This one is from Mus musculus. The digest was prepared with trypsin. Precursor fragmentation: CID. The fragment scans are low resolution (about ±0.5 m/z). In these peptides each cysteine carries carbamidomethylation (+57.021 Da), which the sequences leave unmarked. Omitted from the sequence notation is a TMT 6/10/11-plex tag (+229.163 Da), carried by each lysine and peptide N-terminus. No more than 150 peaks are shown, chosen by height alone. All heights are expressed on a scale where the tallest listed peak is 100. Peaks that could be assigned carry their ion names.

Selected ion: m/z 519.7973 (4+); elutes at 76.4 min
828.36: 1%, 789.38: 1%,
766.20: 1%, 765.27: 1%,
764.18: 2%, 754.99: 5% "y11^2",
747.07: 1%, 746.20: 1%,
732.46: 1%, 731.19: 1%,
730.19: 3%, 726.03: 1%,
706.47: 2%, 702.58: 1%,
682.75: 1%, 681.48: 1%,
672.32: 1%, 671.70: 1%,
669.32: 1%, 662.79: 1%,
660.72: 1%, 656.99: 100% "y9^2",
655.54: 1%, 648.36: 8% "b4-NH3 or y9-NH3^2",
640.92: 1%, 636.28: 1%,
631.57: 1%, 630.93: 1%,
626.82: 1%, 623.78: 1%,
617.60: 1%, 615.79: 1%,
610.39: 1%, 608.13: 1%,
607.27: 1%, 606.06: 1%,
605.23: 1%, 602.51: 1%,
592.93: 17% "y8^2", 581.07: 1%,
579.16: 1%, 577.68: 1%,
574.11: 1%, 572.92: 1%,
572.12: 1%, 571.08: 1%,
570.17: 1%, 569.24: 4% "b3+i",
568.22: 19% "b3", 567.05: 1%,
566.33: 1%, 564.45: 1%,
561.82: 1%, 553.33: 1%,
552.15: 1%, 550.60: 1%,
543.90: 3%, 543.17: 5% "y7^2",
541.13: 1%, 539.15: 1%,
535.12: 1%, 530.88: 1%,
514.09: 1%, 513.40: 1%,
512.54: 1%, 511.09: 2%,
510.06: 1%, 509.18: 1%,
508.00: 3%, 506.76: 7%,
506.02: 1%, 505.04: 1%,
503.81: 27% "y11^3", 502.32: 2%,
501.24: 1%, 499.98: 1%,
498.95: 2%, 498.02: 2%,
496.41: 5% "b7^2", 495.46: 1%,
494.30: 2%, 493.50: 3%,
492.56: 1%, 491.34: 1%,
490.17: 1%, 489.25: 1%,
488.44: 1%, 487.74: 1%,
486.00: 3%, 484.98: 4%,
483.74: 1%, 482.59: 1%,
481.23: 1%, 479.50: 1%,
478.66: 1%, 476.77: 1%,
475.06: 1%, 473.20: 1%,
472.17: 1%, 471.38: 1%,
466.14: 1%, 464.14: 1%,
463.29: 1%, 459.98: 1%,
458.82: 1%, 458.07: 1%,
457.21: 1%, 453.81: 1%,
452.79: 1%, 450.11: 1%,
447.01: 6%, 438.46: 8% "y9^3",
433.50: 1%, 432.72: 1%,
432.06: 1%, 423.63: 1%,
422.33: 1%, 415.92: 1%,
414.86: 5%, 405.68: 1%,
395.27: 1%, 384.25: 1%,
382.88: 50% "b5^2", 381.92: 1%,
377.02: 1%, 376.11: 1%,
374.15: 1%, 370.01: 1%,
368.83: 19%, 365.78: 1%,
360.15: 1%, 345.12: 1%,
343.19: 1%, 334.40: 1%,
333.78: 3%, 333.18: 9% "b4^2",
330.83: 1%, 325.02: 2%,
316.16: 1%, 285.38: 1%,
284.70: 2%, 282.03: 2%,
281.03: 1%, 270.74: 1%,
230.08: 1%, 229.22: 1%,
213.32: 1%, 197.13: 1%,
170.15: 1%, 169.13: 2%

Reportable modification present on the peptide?
The answer is no.

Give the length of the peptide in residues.
The peptide is 14 residues long.

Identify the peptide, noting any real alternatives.
LPQPVQVDPVTHCK
Estimated confidence: very high
Alternatives: nothing close

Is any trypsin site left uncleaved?
Missed cleavages: none.

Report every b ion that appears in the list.
b3, b4, b5 and b7.